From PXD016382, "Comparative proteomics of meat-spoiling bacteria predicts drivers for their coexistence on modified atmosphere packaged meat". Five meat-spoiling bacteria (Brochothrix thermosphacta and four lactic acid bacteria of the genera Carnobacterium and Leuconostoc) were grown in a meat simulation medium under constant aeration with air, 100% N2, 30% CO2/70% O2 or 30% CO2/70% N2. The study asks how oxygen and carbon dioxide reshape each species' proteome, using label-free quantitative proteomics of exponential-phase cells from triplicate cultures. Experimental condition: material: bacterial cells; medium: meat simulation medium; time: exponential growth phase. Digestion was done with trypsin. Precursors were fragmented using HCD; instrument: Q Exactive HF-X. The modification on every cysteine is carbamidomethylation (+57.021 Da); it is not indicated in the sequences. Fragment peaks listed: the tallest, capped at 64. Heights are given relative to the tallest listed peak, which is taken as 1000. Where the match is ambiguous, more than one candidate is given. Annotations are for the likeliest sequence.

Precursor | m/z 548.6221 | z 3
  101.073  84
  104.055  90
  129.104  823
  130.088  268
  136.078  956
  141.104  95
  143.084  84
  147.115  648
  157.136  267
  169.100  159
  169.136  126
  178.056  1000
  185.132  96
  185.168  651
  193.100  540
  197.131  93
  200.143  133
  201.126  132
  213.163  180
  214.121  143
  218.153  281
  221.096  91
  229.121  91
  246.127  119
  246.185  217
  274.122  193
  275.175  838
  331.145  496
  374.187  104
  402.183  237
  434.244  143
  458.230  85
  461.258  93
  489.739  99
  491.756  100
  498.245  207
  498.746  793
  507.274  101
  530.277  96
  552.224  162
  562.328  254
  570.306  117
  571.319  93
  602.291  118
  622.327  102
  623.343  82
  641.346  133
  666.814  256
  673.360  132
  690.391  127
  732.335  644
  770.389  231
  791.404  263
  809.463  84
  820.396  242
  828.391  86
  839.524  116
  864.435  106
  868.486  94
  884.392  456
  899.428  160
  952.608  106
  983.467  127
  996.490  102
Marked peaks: {"101.073": "immonium Q", "129.104": "y1-H2O", "130.088": "y1-NH3", "136.078": "immonium Y", "147.115": "y1", "193.100": "a2", "221.096": "b2", "246.185": "y2", "458.230": "KVDD internal", "562.328": "y5", "673.360": "y6-NH3", "690.391": "y6", "791.404": "b7"}
Possible identities:
1. GYIKVDDYQNTTVK 90%
Calculated monoisotopic mass: 1642.8203 Da; Bond coverage: 6 of 13; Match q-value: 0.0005; Source protein: Glutathione reductase (gorA, A0AAW8R582); Location: 283-296; Protein's organism: Carnobacterium divergens
Apparently also in the isolation window: IVDM[Oxidation]AEGFAK [z=2] - b2 213.163, y2 218.153, y6 622.327, b7 732.335, y8 884.392, y9 983.467